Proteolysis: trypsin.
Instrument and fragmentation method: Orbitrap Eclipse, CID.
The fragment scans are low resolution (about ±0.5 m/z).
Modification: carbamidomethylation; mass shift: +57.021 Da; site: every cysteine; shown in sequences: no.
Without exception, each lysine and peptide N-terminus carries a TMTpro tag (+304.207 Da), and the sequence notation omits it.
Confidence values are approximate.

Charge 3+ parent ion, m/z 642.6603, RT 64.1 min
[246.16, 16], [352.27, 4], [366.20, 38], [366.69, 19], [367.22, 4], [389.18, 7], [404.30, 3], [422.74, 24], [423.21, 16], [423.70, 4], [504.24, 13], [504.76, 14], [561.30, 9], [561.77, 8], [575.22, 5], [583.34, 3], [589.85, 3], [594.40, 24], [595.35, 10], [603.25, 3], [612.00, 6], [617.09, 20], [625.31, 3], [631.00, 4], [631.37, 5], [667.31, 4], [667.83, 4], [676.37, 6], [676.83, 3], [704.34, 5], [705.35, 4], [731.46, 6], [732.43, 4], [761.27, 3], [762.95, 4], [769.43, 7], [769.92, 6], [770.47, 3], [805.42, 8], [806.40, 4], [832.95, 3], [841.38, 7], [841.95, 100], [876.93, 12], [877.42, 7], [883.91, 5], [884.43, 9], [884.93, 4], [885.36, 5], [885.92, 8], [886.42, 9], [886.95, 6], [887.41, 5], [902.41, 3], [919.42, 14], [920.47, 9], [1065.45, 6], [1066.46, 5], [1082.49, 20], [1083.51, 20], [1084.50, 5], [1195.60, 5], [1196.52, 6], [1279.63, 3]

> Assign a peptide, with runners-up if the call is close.
AAFHLYNTEADVDR
Posterior probability: 99%
Alternatives: none found

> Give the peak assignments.
389.18 is y3 +VDR, 504.24 is y4 +D, 575.22 is y5 +A, 704.34 is y6 +E, 805.42 is y7 +T, 919.42 is y8 +N, 1082.49 is y9 +Y, 1195.60 is y10 +L, 594.40 is b3 +AAF, 731.46 is b4 +H, 366.20 is b4++, 422.74 is b5++ +L, 504.76 is b6++ +Y, 561.30 is b7++ +N, 612.00 is b8++ +T, 676.37 is b9++ +E, 769.43 is b11++ +AD, 876.93 is b13++ +VD, 902.41 is y8-NH3, 1065.45 is y9-NH3, 595.35 is b3 isotope, 806.40 is y7 isotope, 920.47 is y8 isotope, 1066.46 is y9-NH3 isotope

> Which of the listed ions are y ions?
y3, y4, y5, y6, y7, y8, y9 and y10.